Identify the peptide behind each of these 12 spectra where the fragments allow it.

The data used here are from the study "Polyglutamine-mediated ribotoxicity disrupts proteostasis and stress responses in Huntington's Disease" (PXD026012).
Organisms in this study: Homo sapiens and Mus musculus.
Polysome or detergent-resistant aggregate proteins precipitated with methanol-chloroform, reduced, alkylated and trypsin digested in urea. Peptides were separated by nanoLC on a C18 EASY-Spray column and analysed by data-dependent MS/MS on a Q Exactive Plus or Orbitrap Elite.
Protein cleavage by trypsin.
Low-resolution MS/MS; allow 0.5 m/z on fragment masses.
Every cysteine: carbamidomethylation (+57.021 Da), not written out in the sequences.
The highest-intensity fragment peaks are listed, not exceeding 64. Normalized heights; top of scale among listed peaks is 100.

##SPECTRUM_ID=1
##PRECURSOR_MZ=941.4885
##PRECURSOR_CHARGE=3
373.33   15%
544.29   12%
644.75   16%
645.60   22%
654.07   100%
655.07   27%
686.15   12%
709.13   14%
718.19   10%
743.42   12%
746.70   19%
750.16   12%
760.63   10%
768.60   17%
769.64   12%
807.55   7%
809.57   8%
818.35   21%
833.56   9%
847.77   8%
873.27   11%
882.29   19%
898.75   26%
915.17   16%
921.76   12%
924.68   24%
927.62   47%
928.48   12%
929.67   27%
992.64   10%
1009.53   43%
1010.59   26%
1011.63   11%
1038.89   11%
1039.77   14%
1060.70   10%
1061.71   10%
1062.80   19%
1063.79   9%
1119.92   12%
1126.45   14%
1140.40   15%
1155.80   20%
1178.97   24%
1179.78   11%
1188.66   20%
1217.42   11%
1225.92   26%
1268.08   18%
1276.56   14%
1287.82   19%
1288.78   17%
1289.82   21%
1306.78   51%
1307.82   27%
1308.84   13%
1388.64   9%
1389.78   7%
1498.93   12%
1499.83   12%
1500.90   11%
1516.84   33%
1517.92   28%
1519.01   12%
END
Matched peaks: 373.33 y3 +TPR, 544.29 y4 +K(+43.01), 1009.53 y8, 1306.78 y11 +PTV, 654.07 y11^2, 718.19 y12^2 +Q, 768.60 y13^2 +T, 882.29 y15^2 +QV, 833.56 b8, 1060.70 b10 +NL, 1188.66 b11 +Q, 1287.82 b12 +V, 644.75 b12^2, 1516.84 b14 +TQ, 807.55 b15^2 +P, 1140.40 b21^2, 1225.92 b22^2 +K(+43.01), 1276.56 b23^2 +T, 709.13 y12-H2O^2, 686.15 b13-H2O^2, 750.16 b14-H2O^2, 898.75 b17-H2O^2, 1010.59 y8 M+1, 1288.78 b12 M+1, 1307.82 y11 M+1, 1517.92 b14 M+1
Interpretation: LLDFGSLSNLQVTQPTVGM(+15.99)NFK(+43.01)TPR - uncertain

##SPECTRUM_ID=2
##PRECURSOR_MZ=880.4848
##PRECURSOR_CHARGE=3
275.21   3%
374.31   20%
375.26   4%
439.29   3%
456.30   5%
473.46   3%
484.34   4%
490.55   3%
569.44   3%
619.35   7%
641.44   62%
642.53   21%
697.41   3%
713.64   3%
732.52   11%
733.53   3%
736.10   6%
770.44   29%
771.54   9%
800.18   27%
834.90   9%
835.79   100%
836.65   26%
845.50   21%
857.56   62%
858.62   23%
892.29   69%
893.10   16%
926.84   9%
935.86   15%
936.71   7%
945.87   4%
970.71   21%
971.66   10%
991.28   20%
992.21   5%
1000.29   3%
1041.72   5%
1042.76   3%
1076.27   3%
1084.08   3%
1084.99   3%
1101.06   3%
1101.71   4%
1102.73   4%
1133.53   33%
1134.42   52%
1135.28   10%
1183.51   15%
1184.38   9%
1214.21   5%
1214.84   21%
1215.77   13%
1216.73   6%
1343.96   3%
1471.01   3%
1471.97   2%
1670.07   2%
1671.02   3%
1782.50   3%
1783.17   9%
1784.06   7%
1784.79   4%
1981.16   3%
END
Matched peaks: 275.21 y2 +QK, 374.31 y3 +V, 473.46 y4 +V, 641.44 y6 +PA, 770.44 y7 +E, 857.56 y8 +S, 970.71 y9 +L, 1041.72 y10 +A, 713.64 y13^2 +QQQ, 490.55 b4, 619.35 b5 +E, 732.52 b6 +L, 845.50 b7 +I, 1101.71 b9 +QQ, 1214.84 b10 +L, 1471.01 b12 +QQ, 736.10 b12^2, 800.18 b13^2 +Q, 1670.07 b14 +A, 835.79 b14^2, 1783.17 b15 +L, 892.29 b15^2, 935.86 b16^2 +S, 1000.29 b17^2 +E, 1084.08 b19^2 +PA, 1133.53 b20^2 +V, 1183.51 b21^2 +V, 456.30 y4-NH3, 926.84 b16-H2O^2, 1981.16 b17-H2O, 991.28 b17-H2O^2, 375.26 y3 M+1, 642.53 y6 M+1, 733.53 b6 M+1, 771.54 y7 M+1, 858.62 y8 M+1, 971.66 y9 M+1, 1042.76 y10 M+1, 1215.77 b10 M+1, 1471.97 b12 M+1, 1784.06 b15 M+1
Interpretation: (+43.01)-IYVAELIQQLQQQALSEPAVVQK - favoured

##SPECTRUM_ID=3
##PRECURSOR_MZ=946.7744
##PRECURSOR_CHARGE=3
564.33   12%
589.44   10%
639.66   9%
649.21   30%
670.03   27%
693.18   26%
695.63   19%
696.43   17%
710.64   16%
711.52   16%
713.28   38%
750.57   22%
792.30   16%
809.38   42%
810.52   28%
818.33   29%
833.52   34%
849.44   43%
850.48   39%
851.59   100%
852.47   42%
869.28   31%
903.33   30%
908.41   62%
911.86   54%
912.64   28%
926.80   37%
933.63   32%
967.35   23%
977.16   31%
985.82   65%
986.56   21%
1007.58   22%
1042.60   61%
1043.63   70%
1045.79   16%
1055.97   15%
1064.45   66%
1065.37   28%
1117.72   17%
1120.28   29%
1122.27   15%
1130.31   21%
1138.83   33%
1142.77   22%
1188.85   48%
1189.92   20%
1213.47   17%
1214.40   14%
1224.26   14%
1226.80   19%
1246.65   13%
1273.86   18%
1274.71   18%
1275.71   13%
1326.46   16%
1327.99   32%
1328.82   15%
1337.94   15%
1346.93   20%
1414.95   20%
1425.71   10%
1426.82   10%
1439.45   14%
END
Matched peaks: 649.21 y6, 809.38 y7 +C, 908.41 y8 +V, 1007.58 y9 +V, 670.03 y11^2 +CK(+43.01), 1425.71 y12 +S, 713.28 y12^2, 911.86 y16^2, 985.82 y17^2 +F, 1064.45 y19^2 +SA, 1188.85 y21^2 +TF, 1327.99 y23^2 +YD, 564.33 b5, 869.28 b8 +FSA, 1274.71 b22^2, 1346.93 b24^2 +GS, 792.30 y7-NH3, 810.52 y7 M+1, 1426.82 y12 M+1
Interpretation: ALYDTFSAFGNILSCK(+43.01)VVCDENGSK - uncertain

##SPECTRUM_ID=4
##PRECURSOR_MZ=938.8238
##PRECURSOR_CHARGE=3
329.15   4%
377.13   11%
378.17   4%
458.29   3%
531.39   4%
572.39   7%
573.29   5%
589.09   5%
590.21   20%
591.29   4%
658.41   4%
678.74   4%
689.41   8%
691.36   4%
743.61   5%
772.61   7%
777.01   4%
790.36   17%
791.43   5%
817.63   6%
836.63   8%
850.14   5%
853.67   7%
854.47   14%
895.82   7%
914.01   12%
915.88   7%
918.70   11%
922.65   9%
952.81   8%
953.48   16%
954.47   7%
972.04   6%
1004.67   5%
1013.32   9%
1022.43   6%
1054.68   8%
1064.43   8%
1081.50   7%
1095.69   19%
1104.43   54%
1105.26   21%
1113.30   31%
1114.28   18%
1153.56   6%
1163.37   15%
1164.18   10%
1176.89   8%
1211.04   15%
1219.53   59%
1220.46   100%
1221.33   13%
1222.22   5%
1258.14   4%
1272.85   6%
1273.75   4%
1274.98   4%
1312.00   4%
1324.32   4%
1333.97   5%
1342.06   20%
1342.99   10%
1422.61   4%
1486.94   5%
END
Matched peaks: 377.13 y3 +DEN, 590.21 y5 +NV, 689.41 y6 +V, 790.36 y7 +T, 691.36 b6, 854.47 b7 +Y, 953.48 b8 +V, 1013.32 b17^2, 458.29 y4-H2O, 922.65 y16-H2O^2, 972.04 y17-H2O^2, 1153.56 y20-H2O^2, 1054.68 b18-H2O^2, 1113.30 b19^2 or y19^2, 1219.53 b21^2 or y21^2, 1342.06 b23^2 or y23-H2O^2, 591.29 y5 M+1, 791.43 y7 M+1, 954.47 b8 M+1
Interpretation: LYTLVTYVPVTTFK(+43.01)NLQTVNVDEN - uncertain

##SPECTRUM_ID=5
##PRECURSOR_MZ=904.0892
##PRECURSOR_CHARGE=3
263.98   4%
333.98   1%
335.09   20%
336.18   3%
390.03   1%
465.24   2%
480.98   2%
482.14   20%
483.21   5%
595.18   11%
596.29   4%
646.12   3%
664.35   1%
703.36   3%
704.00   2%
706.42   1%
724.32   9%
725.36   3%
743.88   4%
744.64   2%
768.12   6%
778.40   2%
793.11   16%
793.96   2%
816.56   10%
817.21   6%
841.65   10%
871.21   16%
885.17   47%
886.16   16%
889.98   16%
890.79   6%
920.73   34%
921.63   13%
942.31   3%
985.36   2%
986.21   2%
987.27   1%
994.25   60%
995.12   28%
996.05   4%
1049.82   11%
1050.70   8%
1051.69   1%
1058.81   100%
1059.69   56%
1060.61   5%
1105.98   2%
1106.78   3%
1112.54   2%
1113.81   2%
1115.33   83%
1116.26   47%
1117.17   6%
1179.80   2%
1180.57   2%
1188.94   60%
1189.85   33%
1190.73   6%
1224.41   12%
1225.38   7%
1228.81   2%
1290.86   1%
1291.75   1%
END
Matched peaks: 703.36 y12^2, 768.12 y13^2 +E, 841.65 y14^2 +F, 885.17 y15^2 +S, 920.73 y16^2 +A, 994.25 y17^2 +F, 1058.81 y18^2 +E, 1115.33 y19^2 +I, 743.88 y19^3, 1188.94 y20^2 +F, 793.11 y20^3, 1224.41 y21^2 +A, 816.56 y21^3, 263.98 b2 +(+43.01)-GY, 335.09 b3 +A, 482.14 b4 +F, 595.18 b5 +I, 724.32 b6 +E, 871.21 b7 +F, 942.31 b8 +A, 1105.98 y19-H2O^2, 483.21 b4 M+1, 596.29 b5 M+1, 725.36 b6 M+1
Interpretation: (+43.01)-GYAFIEFASFEDAKEALNSCNKR - probable
Intensity explained: 63%
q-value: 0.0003

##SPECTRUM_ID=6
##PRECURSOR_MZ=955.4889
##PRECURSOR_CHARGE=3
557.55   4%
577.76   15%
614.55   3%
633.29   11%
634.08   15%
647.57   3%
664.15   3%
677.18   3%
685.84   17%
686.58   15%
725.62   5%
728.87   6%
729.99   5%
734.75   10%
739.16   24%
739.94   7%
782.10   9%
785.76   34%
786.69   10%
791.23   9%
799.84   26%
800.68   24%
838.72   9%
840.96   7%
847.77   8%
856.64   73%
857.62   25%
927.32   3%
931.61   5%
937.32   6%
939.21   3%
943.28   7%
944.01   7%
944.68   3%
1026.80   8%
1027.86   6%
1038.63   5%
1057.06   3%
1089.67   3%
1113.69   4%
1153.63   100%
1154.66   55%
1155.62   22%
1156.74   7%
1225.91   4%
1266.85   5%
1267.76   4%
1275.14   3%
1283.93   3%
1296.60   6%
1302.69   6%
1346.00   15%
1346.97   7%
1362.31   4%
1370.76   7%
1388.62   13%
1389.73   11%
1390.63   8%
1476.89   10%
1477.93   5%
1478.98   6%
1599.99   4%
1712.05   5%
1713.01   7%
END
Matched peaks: 1153.63 y9, 577.76 y9^2, 1266.85 y10 +L, 634.08 y10^2, 1476.89 y12 +PL, 739.16 y12^2, 1026.80 b8, 1113.69 b9 +S, 557.55 b9^2, 1388.62 b12 +STS, 799.84 b14^2 +PL, 1712.05 b15 +L, 856.64 b15^2, 1346.00 b23^2, 1038.63 y8-H2O, 1370.76 b12-H2O, 685.84 b12-H2O^2, 734.75 b13-H2O^2, 791.23 b14-H2O^2, 1027.86 b8 M+1, 1154.66 y9 M+1, 1267.76 y10 M+1, 1389.73 b12 M+1, 1477.93 y12 M+1
Interpretation: (+43.01)-VIFHPEFLSSTSPLLPVDYEEFVR - outside chance

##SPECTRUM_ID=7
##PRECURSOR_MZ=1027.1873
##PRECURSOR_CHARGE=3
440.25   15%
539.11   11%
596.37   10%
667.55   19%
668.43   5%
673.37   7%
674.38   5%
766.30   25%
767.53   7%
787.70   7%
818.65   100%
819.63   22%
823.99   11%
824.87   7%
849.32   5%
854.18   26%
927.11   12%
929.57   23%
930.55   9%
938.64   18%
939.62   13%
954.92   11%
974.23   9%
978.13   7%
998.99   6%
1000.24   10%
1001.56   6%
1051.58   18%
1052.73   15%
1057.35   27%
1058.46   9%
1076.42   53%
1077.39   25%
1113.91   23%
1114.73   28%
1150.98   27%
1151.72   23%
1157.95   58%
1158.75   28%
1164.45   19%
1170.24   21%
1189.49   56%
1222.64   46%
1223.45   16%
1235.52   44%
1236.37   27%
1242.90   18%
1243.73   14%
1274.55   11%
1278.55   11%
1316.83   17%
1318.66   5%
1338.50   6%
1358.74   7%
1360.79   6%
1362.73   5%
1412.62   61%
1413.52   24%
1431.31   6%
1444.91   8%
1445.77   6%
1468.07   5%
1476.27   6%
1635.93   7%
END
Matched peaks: 938.64 y8, 1051.58 y9 +L, 1150.98 y10 +V, 1635.93 y14, 818.65 y14^2, 854.18 y15^2 +A, 1076.42 y19^2, 1157.95 y20^2 +Y, 1242.90 y22^2 +AV, 1412.62 y25^2 +PEI, 596.37 b5, 667.55 b6 +A, 929.57 b8 +VY, 1444.91 b13, 1316.83 b23^2, 668.43 b6 M+1, 930.55 b8 M+1, 939.62 y8 M+1, 1052.73 y9 M+1, 1445.77 b13 M+1
Interpretation: (+43.01)-NVPEIAVYPAFEAPPQYVLPTYEMAVK - outside chance

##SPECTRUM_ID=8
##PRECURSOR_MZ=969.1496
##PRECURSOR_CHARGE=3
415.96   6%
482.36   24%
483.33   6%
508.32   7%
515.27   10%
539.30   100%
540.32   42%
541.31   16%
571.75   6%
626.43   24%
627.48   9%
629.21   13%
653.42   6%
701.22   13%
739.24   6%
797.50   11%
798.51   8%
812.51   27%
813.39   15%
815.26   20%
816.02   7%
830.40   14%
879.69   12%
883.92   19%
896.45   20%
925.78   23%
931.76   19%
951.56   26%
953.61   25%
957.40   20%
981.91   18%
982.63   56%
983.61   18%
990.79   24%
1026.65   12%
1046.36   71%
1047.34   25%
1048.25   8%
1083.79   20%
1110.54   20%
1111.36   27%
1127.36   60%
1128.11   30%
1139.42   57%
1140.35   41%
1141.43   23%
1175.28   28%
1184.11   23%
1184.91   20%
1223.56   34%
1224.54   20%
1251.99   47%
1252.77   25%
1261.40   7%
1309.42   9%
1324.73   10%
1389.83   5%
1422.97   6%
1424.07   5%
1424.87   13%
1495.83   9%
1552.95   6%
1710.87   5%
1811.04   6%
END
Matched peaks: 482.36 y4, 539.30 y5 +G, 626.43 y6 +S, 812.51 y7 +W, 982.63 y9 +GL, 883.92 y17^2, 1046.36 y20^2 +EPV, 1110.54 y21^2 +E, 1139.42 y22^2 +G, 1223.56 y24^2 +PA, 1251.99 y25^2 +G, 1309.42 y26^2 +D, 629.21 b7, 815.26 b9 +GE, 1811.04 b19, 1184.11 b24^2, 1261.40 b26^2 +GP, 953.61 b20-H2O^2, 981.91 y19^2 or b21-H2O^2, 483.33 y4 M+1, 540.32 y5 M+1, 627.48 y6 M+1, 813.39 y7 M+1, 983.61 y9 M+1
Interpretation: (+43.01)-ASSDGPAGEEPVAGQEALTLGLWSGPLPR - probable
Intensity explained: 52%
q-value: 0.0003

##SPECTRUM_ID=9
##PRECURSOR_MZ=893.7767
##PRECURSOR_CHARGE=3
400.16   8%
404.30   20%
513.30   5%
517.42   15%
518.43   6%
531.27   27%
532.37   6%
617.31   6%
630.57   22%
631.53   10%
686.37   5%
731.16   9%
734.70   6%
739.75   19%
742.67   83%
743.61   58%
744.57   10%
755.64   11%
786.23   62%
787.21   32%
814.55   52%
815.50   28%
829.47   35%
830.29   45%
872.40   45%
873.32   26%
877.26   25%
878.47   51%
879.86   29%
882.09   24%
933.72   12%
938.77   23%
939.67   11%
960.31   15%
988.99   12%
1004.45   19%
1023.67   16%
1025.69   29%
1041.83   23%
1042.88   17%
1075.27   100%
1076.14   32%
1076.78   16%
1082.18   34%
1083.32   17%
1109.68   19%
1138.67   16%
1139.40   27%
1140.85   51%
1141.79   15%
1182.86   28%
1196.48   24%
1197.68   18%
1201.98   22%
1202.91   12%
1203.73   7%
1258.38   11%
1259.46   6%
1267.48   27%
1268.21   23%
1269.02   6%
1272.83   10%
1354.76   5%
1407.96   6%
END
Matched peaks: 404.30 y4, 517.42 y5 +L, 630.57 y6 +I, 814.55 y8 +AL, 1041.83 y11 +GGI, 1272.83 y13 +AC, 742.67 y15^2 +PN, 786.23 y16^2 +S, 829.47 y17^2 +S, 938.77 y19^2 +SM, 988.99 y20^2 +T, 1075.27 y22^2 +N(+0.98)G, 1140.85 y23^2 +M, 400.16 b4, 531.27 b5 +M, 1196.48 b12, 739.75 b15^2 +PNA, 877.26 b18^2 +CGG, 933.72 b19^2 +I, 1025.69 b21^2 +AL, 1082.18 b22^2 +I, 1138.67 b23^2 +L, 1267.48 b26^2 +SGL, 1023.67 y11-H2O, 513.30 b5-H2O, 686.37 b7-NH3, 1004.45 b10-H2O, 1258.38 b26-H2O^2, 518.43 y5 M+1, 532.37 b5 M+1, 631.53 y6 M+1, 815.50 y8 M+1, 1042.88 y11 M+1
Interpretation: GTQLMN(+0.98)GTSMSSPNACGGIALILSGLK - probable
Intensity explained: 57%
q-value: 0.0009

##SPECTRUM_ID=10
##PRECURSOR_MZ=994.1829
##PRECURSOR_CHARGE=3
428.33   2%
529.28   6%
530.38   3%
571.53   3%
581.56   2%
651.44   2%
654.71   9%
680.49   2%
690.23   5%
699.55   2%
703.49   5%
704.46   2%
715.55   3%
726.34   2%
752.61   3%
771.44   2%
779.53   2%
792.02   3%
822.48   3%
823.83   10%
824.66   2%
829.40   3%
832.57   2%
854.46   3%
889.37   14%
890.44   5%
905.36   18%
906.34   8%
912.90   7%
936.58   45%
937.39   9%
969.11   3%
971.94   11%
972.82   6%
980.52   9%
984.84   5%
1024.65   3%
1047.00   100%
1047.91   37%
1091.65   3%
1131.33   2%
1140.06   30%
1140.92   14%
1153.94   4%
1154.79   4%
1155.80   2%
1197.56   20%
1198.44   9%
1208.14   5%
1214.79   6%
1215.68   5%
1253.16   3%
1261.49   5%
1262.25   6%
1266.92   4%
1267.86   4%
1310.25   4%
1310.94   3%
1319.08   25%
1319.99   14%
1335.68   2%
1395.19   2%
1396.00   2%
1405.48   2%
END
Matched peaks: 680.49 y6, 654.71 y12^2, 823.83 y16^2, 905.36 y17^2 +Y, 1047.00 y20^2 +PSV, 1140.06 y21^2 +W, 1197.56 y22^2 +D, 1319.08 y24^2 +DQ, 936.58 y26^3 +AV, 889.37 b7, 1335.68 b11, 890.44 b7 M+1
Interpretation: (+43.01)-MAVDQDWPSVYPVAAPFKPSAVPLPVR - outside chance

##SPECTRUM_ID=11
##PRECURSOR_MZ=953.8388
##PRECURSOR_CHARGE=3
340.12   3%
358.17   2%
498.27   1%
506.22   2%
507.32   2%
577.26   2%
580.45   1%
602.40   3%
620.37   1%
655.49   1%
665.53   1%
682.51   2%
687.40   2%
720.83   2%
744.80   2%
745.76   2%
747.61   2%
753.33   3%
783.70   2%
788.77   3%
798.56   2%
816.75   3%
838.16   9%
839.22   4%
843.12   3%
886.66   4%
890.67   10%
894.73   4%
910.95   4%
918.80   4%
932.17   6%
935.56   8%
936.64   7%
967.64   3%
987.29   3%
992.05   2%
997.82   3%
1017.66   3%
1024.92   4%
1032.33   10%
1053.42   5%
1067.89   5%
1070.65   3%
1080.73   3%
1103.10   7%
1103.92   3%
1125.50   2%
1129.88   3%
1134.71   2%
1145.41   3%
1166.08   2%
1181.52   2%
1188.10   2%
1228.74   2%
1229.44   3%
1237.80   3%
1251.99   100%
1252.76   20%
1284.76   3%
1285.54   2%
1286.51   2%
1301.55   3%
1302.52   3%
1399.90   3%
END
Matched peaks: 602.40 y5, 1134.71 y10, 744.80 y14^2, 890.67 y17^2 +FGS, 1032.33 y20^2 +GLL, 1103.10 y22^2 +AA, 1251.99 y25^2 +PSL, 358.17 b4, 967.64 b11, 1080.73 b12 +L, 1284.76 b14 +FG, 340.12 b4-H2O
Interpretation: (+43.01)-AGSVPSLAAGLLFGSLAGLGAYQLSQDPR - uncertain

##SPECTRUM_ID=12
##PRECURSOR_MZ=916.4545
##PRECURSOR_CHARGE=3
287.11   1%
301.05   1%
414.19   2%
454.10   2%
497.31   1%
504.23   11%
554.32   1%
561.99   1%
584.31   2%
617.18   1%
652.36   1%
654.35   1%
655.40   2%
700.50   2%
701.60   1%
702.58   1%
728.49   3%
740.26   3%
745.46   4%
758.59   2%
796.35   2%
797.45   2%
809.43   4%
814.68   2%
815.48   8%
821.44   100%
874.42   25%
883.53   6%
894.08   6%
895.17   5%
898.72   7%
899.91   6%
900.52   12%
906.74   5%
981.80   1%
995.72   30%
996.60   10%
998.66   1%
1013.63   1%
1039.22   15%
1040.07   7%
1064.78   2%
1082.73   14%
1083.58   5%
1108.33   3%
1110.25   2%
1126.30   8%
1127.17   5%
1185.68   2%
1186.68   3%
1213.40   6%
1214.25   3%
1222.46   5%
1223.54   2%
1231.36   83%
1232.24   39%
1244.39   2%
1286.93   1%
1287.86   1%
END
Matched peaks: 898.72 y16^2, 995.72 y18^2 +PP, 1039.22 y19^2 +S, 1082.73 y20^2 +S, 1126.30 y21^2 +S, 1231.36 y23^2 +PL, 821.44 y23^3, 740.26 b8-H2O, 815.48 y23-H2O^3 or y23-NH3^3
Interpretation: (+43.01)-GSVPLSSSPPATHFPDETEITNPVPK - uncertain